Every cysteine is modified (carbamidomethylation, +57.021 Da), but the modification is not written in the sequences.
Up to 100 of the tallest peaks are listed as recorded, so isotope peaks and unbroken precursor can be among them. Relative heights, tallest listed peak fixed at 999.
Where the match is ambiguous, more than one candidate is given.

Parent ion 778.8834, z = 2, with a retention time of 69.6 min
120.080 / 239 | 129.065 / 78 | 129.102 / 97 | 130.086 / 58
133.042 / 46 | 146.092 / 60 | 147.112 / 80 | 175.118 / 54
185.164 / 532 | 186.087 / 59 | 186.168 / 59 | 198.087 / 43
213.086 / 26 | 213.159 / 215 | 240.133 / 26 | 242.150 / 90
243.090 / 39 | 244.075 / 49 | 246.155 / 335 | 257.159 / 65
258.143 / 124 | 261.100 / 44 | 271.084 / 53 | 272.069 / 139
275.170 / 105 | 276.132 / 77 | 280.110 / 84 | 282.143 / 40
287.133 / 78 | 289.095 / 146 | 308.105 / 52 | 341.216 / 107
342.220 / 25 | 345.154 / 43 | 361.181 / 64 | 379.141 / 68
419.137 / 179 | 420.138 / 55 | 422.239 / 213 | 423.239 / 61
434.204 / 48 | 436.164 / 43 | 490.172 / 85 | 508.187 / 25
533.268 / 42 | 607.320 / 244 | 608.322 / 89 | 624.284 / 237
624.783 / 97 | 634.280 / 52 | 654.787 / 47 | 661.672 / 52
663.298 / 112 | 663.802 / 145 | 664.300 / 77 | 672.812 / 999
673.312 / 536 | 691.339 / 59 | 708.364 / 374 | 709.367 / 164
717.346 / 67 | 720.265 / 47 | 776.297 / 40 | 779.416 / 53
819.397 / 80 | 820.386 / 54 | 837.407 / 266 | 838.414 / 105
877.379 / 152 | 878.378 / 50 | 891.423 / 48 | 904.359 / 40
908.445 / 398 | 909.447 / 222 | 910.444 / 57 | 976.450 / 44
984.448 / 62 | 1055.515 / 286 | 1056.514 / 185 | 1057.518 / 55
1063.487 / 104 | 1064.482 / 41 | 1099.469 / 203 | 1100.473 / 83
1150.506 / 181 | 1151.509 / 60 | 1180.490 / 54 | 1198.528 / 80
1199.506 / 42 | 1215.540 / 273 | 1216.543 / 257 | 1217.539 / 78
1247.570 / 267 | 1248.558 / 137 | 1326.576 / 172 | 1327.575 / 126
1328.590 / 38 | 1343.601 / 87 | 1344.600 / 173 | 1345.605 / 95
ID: VLPPSSVCQLDDAR - 0.90
Modified residues: only the fixed ones
Chemical formula: C65H109N19O23S
Calculated monoisotopic mass: 1555.7664 Da
Precursor mass error: -9.1 ppm
Share of listed intensity explained: 38%
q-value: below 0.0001
From protein: Pituitary tumor-transforming gene 1 protein-interacting protein (MEDL_27619, A0A8S3S9U0)
Species: Mytilus edulis
Precursor neutral mass: 1555.752 Da
Order not shown by the fragments: V1-L2, Q9-D11
Peak labels: immonium C(cam) = 133.042, y(1) = 175.118, a(2) = 185.164, a(2)+i = 186.168, b(2) = 213.159, y(2) = 246.155, int(PPS) = 282.143, y(3) = 361.181, y(11)²⁺ = 624.284, y(11)²⁺+i = 624.783, y(12)-H2O²⁺ = 663.802, y(12)-H2O²⁺+i = 664.300, y(12)²⁺ = 672.812, y(12)²⁺+i = 673.312, y(6) = 717.346, y(7) = 877.379, y(7)+i = 878.378, y(8) = 976.450, y(9) = 1063.487, y(9)+i = 1064.482, y(10) = 1150.506, y(10)+i = 1151.509, y(11) = 1247.570, y(12) = 1344.600, y(12)+i = 1345.605
Probable co-eluting peptide: VIQCFAETGQFQK, 2+, precursor 778.38. Ions: y(1) = 147.112, y(2) = 275.170, b(3) = 341.216, y(3) = 422.239, y(5) = 607.320, y(6) = 708.364, y(7) = 837.407, y(8) = 908.445, y(9) = 1055.515, y(10) = 1215.540, y(11) = 1343.601

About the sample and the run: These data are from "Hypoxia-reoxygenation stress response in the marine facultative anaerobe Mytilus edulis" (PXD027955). Taxonomy: Mytilus edulis. The sample: material: digestive gland mitochondria; extract: phosphoprotein enrichment; treatment: normoxic control. Enzyme used for proteolysis: trypsin. Acquisition was done on Q Exactive.